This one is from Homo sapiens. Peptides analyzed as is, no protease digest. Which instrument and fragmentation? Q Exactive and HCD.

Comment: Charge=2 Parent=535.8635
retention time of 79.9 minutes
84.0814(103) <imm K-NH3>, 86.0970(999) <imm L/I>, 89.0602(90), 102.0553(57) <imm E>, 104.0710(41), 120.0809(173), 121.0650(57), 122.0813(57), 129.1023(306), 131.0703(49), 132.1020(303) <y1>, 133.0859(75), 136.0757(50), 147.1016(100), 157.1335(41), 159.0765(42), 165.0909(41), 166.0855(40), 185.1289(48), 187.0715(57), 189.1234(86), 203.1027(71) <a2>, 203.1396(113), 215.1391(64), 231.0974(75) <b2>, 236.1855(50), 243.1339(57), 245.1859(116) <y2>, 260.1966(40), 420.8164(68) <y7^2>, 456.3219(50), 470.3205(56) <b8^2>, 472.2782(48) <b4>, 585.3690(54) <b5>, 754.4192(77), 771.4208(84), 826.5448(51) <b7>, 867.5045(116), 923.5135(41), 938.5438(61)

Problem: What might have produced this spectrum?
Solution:
1. TEKILKILL (confidence 95%)

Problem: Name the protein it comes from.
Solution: Metal cation symporter ZIP14 (SLC39A14, Q15043), residues 237 to 245.

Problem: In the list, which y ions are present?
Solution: y1, y2 and y7.

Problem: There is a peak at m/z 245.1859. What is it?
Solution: m/z 245.1859 is labelled y2, which refers to the last 2 residues (LL), charge 1+.